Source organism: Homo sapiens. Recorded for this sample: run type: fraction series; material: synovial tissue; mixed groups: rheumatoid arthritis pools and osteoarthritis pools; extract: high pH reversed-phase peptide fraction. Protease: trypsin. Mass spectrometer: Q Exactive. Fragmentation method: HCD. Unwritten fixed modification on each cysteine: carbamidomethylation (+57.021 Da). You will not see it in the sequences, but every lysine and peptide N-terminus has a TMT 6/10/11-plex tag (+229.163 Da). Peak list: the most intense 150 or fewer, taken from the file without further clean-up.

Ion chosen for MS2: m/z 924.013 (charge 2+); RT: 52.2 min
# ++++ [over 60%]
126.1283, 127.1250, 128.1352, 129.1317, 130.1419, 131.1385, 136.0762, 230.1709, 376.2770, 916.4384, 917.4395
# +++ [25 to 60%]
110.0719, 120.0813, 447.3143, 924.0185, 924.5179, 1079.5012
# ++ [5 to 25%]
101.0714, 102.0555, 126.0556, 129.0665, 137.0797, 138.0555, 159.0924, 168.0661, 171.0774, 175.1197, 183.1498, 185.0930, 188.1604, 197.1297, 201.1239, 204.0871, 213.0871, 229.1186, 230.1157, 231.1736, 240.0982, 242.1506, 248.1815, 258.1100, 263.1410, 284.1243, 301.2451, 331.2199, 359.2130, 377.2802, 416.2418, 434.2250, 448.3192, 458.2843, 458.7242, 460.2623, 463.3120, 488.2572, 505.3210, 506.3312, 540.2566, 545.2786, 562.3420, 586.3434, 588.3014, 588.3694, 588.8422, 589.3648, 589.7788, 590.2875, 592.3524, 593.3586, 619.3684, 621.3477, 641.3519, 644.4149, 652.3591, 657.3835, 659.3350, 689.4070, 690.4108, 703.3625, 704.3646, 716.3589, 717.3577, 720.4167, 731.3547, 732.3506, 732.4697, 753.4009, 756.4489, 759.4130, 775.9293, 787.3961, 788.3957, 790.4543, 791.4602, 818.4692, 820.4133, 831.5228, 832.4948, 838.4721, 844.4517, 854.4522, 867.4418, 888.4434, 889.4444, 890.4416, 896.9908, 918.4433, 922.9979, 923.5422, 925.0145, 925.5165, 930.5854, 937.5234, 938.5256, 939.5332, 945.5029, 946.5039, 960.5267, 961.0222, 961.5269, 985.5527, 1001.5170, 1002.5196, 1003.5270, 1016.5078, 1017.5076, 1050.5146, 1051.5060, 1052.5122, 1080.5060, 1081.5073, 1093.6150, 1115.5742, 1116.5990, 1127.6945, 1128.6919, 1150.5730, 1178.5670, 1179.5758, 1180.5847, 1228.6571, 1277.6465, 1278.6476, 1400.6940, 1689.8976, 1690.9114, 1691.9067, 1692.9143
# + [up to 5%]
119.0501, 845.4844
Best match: EEGWWVVIGDAK
How sure: very strong
Modifications: only the fixed ones
Theoretical neutral mass: 1846.0031 Da
Backbone bonds with an ion: 11 of 11
Source protein: U5 small nuclear ribonucleoprotein 200 kDa helicase (SNRNP200, O75643)
Position in protein: 2061-2072
Organism: Homo sapiens
Measured neutral mass: 1846.011 Da
What each peak is: E immonium 102.0555, reporter ion 126.1283, reporter ion 127.1250, reporter ion 128.1352, reporter ion 129.1317, reporter ion 130.1419, reporter ion 131.1385, W immonium 159.0924, cleaved tag 230.1709, cleaved tag 13C 231.1736, a1 331.2199, b1 359.2130, y1 376.2770, y1 13C 377.2802, y2 447.3143, y2 13C 448.3192, a2 460.2623, b2 488.2572, b3 545.2786, y3 562.3420, y4 619.3684, a4 703.3625, a4 13C 704.3646, b4 731.3547, y6 831.5228, y7 930.5854, b6 1016.5078, b6 13C 1017.5076, b7 1115.5742, b8 1228.6571